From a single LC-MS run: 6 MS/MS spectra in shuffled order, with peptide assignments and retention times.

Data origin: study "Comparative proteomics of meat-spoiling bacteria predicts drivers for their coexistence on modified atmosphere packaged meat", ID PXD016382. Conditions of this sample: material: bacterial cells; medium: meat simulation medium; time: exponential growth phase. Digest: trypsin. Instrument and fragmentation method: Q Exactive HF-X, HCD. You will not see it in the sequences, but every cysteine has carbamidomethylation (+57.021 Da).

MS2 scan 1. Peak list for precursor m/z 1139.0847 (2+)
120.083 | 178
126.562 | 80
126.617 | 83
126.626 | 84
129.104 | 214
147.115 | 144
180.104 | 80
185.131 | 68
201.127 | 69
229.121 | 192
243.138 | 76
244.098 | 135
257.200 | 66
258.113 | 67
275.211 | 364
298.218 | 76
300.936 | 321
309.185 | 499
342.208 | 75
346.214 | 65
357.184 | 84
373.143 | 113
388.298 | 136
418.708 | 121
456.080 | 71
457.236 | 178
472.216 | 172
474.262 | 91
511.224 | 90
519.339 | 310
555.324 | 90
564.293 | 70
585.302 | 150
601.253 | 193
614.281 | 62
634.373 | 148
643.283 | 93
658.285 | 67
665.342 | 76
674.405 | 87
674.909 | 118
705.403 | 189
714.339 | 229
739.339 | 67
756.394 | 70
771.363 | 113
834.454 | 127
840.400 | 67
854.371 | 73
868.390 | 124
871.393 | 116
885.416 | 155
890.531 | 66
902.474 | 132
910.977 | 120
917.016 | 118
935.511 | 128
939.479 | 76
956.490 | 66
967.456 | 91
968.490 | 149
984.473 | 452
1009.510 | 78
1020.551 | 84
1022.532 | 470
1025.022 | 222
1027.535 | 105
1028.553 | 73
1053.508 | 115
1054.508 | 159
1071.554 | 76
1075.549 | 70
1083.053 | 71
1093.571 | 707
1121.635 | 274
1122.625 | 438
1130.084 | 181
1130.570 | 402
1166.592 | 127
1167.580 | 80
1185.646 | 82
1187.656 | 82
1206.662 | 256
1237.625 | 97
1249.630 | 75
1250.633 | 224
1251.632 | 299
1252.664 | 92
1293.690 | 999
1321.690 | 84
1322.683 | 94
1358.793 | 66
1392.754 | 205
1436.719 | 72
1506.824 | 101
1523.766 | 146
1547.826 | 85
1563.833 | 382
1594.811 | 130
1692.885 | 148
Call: IDIDQEGNVSIASTEADMIKK
Posterior probability: 99%
Peak identities: 129.10 (y1-H2O), 147.12 (y1), 185.13 (internal-IA), 201.13 (a2), 229.12 (b2), 244.10 (internal-DQ), 257.20 (y2-H2O), 258.11 (internal-QE), 275.21 (y2), 342.21 (b3), 357.18 (internal-IDQ), 373.14 (internal-DQE), 388.30 (y3), 457.24 (b4), 519.34 (y4), 585.30 (b5), 634.37 (y5), 705.40 (y6), 714.34 (b6), 771.36 (b7), 834.45 (y7), 868.39 (b8-NH3), 885.42 (b8), 910.98 (y17²⁺), 935.51 (y8), 967.46 (b9-NH3), 968.49 (y18²⁺), 984.47 (b9), 1022.53 (y9), 1025.02 (y19²⁺), 1053.51 (b10-H2O), 1075.55 (y10-H2O), 1093.57 (y10), 1130.08 (precursor-H2O²⁺), 1130.57 (precursor-NH3²⁺), 1166.59 (b11-H2O), 1167.58 (b11-NH3), 1206.66 (y11), 1237.63 (b12-H2O), 1293.69 (y12), 1392.75 (y13), 1506.82 (y14), 1563.83 (y15), 1692.89 (y16)
Eluted at 49.2 min

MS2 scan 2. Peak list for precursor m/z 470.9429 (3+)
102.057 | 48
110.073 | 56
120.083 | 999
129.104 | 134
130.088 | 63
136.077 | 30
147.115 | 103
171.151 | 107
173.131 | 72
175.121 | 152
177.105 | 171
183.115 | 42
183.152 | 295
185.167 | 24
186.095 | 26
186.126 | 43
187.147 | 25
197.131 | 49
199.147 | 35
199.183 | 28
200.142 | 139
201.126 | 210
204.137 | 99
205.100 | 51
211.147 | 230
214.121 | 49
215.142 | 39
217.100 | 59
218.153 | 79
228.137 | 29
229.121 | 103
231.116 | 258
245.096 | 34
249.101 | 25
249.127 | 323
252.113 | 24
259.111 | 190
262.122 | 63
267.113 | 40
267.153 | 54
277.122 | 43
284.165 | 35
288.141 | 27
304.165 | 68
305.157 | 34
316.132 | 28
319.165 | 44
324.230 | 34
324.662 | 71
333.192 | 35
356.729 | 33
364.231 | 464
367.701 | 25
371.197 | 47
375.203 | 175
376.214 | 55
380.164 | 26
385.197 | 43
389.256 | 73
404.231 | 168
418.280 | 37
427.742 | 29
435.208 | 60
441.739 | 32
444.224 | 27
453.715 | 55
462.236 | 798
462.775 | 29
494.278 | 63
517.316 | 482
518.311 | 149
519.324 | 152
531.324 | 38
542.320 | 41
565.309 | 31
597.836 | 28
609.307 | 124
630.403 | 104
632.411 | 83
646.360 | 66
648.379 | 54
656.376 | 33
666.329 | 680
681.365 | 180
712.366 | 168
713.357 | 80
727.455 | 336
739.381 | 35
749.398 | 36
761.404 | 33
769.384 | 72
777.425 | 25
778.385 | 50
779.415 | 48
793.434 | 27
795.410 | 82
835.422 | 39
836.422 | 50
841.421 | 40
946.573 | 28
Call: VVEHNSLITSIAK
Posterior probability: 99%
Peak identities: 102.06 (imm(E)), 110.07 (imm(H)), 129.10 (y1-H2O), 130.09 (y1-NH3), 147.12 (y1), 171.15 (a2), 199.15 (b2), 200.14 (y2-H2O), 201.13 (y2-NH3), 218.15 (y2), 324.66 (b6-H2O²⁺), 519.32 (y5), 542.32 (y10²⁺), 597.84 (y11-H2O²⁺), 632.41 (y6), 656.38 (y12²⁺), 666.33 (b6), 761.40 (b7-H2O), 779.42 (b7), 946.57 (y9)
Eluted at 41.5 min

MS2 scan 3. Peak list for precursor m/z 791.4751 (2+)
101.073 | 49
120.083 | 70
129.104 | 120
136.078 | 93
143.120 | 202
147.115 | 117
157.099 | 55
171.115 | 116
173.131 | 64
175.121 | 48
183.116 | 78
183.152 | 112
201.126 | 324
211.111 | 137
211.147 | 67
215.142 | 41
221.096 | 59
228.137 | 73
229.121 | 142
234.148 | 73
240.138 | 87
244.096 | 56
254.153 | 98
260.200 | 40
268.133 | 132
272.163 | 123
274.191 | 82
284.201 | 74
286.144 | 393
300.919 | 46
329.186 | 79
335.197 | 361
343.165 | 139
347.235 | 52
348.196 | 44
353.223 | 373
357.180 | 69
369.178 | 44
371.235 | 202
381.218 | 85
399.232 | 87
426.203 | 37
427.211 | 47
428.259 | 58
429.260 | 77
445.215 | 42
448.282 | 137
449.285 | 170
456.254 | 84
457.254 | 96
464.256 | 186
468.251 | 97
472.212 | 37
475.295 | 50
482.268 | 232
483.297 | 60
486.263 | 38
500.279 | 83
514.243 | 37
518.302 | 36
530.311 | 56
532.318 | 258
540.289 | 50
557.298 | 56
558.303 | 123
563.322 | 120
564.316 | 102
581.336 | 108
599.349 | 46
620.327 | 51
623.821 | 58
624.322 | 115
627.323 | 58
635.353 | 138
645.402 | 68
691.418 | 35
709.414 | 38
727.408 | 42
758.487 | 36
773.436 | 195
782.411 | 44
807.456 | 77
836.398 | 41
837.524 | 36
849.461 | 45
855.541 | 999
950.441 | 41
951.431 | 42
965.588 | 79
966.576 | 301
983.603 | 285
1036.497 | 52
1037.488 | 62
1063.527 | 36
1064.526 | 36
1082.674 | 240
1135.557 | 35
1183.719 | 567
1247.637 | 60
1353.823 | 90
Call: EVGITVQPLIGGASIK
Posterior probability: 99%
Peak identities: 101.07 (imm(Q)), 129.10 (y1-H2O), 143.12 (internal-GI-CO), 147.12 (y1), 157.10 (internal-VG), 171.12 (internal-GI), 183.15 (internal-PL-CO), 201.13 (a2), 211.11 (b2-H2O), 211.15 (internal-PL), 215.14 (internal-IT), 228.14 (internal-VQ), 229.12 (b2), 254.15 (internal-GIT-H2O), 260.20 (y2), 268.13 (b3-H2O), 272.16 (internal-GIT), 284.20 (internal-LIG), 286.14 (b3), 329.19 (internal-TVQ), 347.24 (y3), 371.24 (y8-NH3²⁺), 381.22 (b4-H2O), 399.23 (b4), 475.30 (y5), 482.27 (b5-H2O), 483.30 (y10-H2O²⁺), 500.28 (b5), 532.32 (y6), 581.34 (b6-H2O), 599.35 (b6), 645.40 (y7), 727.41 (b7), 758.49 (y8), 837.52 (y9-H2O), 855.54 (y9), 965.59 (y10-H2O), 966.58 (y10-NH3), 983.60 (y10), 1082.67 (y11), 1183.72 (y12), 1353.82 (y14)
Eluted at 55.0 min

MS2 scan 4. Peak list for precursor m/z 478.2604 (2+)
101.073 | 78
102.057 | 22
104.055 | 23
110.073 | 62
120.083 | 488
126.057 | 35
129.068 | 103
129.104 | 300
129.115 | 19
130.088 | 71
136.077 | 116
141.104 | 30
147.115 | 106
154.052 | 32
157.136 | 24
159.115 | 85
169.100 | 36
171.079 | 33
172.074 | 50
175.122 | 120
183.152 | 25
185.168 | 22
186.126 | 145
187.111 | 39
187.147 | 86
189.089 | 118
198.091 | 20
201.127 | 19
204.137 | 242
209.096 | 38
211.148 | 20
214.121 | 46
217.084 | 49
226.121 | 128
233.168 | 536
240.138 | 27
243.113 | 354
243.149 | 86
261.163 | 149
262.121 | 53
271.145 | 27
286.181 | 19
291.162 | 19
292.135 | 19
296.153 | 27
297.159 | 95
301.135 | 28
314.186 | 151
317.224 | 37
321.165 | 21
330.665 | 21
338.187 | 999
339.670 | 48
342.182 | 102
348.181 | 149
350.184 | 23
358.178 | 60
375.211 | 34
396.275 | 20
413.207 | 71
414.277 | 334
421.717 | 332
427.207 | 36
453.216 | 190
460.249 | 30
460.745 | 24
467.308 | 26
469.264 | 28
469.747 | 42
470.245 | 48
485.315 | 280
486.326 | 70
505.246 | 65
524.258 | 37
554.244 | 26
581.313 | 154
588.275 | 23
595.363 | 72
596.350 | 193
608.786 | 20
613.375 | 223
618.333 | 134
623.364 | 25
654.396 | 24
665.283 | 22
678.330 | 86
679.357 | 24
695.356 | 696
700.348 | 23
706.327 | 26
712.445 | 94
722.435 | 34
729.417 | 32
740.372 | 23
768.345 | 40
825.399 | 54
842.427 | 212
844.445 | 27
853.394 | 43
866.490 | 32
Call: LFNKDYR
Posterior probability: 99%
Peak identities: 120.08 (imm(F)), 129.12 (imm(R)), 136.08 (imm(Y)), 175.12 (y1), 233.17 (a2), 243.15 (b2-H2O), 261.16 (b2), 262.12 (internal-FN), 291.16 (y4²⁺), 338.19 (y2), 339.67 (y5-NH3²⁺), 348.18 (y5²⁺), 358.18 (b3-NH3), 375.21 (b3), 413.21 (y6-NH3²⁺), 421.72 (y6²⁺), 453.22 (y3), 469.75 (precursor-NH3²⁺), 505.25 (internal-FNKD), 581.31 (y4), 618.33 (b5), 678.33 (y5-NH3), 695.36 (y5), 825.40 (y6-NH3), 842.43 (y6)
Another precursor seems to contribute: AGNVQAPIGK [z=2] - 129.07 (b2), 147.12 (y1), 204.14 (y2), 243.11 (b3), 317.22 (y3), 342.18 (b4), 414.28 (y4), 470.25 (b5), 485.32 (y5), 613.38 (y6), 712.45 (y7)
Eluted at 30.0 min

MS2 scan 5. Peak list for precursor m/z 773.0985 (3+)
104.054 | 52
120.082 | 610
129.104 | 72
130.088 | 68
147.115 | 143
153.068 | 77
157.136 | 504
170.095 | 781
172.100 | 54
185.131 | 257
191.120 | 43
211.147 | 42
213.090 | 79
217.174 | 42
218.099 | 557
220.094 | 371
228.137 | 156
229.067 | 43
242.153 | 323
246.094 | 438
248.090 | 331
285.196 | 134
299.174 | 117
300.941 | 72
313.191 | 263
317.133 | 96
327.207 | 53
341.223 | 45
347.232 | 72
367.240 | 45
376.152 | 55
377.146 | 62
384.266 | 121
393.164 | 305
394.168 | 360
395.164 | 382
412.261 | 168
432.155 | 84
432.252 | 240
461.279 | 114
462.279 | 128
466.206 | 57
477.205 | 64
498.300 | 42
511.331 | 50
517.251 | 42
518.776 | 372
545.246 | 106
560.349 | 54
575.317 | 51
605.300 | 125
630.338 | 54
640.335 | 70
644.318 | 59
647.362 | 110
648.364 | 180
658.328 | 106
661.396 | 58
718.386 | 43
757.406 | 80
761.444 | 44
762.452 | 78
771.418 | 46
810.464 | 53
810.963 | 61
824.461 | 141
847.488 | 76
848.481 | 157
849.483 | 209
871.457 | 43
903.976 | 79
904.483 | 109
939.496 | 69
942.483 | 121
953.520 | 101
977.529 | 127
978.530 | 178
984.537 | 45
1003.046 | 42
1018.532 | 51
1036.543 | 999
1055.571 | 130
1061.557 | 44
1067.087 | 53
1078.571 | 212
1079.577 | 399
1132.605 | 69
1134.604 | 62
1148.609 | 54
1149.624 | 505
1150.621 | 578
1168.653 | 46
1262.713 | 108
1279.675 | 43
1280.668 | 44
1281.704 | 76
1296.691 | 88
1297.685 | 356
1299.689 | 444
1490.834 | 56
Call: ALGAVVCGVDLIIPDYTKPSTK
Posterior probability: 99%
Peak identities: 129.10 (y1-H2O), 130.09 (y1-NH3), 147.12 (y1), 157.14 (a2), 185.13 (b2), 228.14 (internal-GAV), 242.15 (b3), 285.20 (a4), 313.19 (b4), 317.13 (internal-VCG), 327.21 (internal-TKP), 341.22 (internal-LGAV), 376.15 (internal-PDY), 384.27 (a5), 412.26 (b5), 432.25 (y4), 477.21 (internal-PDYT), 511.33 (b6), 518.78 (y9²⁺), 560.35 (y5), 575.32 (y10²⁺), 605.30 (internal-PDYTK), 661.40 (y6), 824.46 (y7), 903.98 (y16²⁺), 904.48 (y16²⁺ iso1), 939.50 (y8), 942.48 (b10), 953.52 (y17²⁺), 1003.05 (y18²⁺), 1018.53 (y9-H2O), 1036.54 (y9), 1055.57 (b11), 1067.09 (y20²⁺), 1132.61 (y10-NH3), 1149.62 (y10), 1150.62 (y10 iso1), 1168.65 (b12), 1262.71 (y11), 1490.83 (y13)
Eluted at 58.2 min

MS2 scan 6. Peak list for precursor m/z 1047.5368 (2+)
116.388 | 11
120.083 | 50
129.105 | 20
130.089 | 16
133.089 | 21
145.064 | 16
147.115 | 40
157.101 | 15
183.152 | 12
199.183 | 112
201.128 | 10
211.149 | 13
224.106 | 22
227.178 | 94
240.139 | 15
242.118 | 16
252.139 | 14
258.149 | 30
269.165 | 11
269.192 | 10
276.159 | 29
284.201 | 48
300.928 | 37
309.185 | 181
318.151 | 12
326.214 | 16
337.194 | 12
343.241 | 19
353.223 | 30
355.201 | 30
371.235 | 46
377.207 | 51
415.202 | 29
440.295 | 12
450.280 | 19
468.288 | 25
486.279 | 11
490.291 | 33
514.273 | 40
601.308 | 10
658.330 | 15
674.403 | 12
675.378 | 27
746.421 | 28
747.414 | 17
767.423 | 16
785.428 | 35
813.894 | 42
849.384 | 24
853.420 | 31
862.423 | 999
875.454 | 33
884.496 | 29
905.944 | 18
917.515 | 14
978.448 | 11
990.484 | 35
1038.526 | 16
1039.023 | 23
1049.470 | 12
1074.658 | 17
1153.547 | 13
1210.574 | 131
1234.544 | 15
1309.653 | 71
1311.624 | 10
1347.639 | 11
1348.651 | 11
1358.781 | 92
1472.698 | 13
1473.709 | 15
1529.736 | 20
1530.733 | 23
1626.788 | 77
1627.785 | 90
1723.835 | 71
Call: LIGSPPGYVGYDEAGQLTEK
Posterior probability: 99%
Peak identities: 129.11 (y1-H2O), 130.09 (y1-NH3), 145.06 (internal-GS), 147.12 (y1), 199.18 (a2), 224.11 (internal-GSP-H2O), 227.18 (b2), 242.12 (internal-GSP), 252.14 (internal-PPG), 258.15 (y2-H2O), 276.16 (y2), 284.20 (b3), 318.15 (internal-PGY), 343.24 (a4), 353.22 (b4-H2O), 355.20 (internal-IGSP), 371.24 (b4), 377.21 (y3), 415.20 (internal-PPGY), 440.30 (a5), 450.28 (b5-H2O), 468.29 (b5), 490.29 (y4), 514.27 (internal-PPGYV), 675.38 (y6), 746.42 (y7), 767.42 (b8-H2O), 785.43 (b8), 813.89 (y15²⁺), 853.42 (y16-H2O²⁺), 862.42 (y16²⁺), 875.45 (y8), 884.50 (b9), 905.94 (y17²⁺), 990.48 (y9), 1038.53 (precursor-H2O²⁺), 1039.02 (precursor-NH3²⁺), 1153.55 (y10), 1210.57 (y11), 1309.65 (y12), 1348.65 (b13), 1472.70 (y13), 1473.71 (y13 iso1), 1529.74 (y14), 1530.73 (y14 iso1), 1626.79 (y15), 1627.79 (y15 iso1), 1723.84 (y16)
Eluted at 49.1 min